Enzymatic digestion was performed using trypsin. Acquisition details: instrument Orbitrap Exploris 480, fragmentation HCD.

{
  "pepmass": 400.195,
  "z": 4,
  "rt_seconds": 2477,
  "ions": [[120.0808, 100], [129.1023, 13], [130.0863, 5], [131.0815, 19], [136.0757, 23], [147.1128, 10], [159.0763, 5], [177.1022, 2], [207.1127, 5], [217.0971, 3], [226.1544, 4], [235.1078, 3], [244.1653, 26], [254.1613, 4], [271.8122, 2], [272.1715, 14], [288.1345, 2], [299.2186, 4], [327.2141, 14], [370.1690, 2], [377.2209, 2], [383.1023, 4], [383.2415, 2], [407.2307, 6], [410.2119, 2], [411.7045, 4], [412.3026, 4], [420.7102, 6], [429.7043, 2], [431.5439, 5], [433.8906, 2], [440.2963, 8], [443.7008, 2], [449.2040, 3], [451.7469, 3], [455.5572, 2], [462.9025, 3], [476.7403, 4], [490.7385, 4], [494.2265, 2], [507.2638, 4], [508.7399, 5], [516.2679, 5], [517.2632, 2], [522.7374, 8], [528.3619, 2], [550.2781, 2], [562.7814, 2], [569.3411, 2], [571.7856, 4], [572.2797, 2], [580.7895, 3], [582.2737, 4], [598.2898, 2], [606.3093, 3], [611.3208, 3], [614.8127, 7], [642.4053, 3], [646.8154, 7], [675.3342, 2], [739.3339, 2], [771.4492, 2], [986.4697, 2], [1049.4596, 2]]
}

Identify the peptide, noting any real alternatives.
FSAPRHGSM(+15.99)GFYPK
How sure: very strong, 99%

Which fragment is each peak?
F immonium at 120.0808, y_1-H2O at 129.1023, y_1-NH3 at 130.0863, internal SA-CO at 131.0815, Y immonium at 136.0757, y_1 at 147.1128, internal SA at 159.0763, a_2 at 207.1127, b_2-H2O at 217.0971, y_2-H2O at 226.1544, b_2 at 235.1078, y_2 at 244.1653, internal PR at 254.1613, b_3-H2O at 288.1345, y_3 at 407.2307, b_8-H2O 2+ at 411.7045, b_8 2+ at 420.7102, y_11 3+ at 431.5439, b_9 2+ at 494.2265, b_10 2+ at 522.7374, y_10 2+ at 598.2898, y_5 at 611.3208, y_11-CH4SO 2+ at 614.8127, y_11 2+ at 646.8154

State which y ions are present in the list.
y1, y2, y3, y5, y10 and y11.

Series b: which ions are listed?
b2, b8, b9 and b10.

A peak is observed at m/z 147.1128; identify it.
Ion: y_1. m/z: 147.1128. Corresponds to the last residue (K), charge 1+.

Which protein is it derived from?
60S ribosomal protein L3 (LOC113506956, A0A7E5WYP5), residues 6 to 19.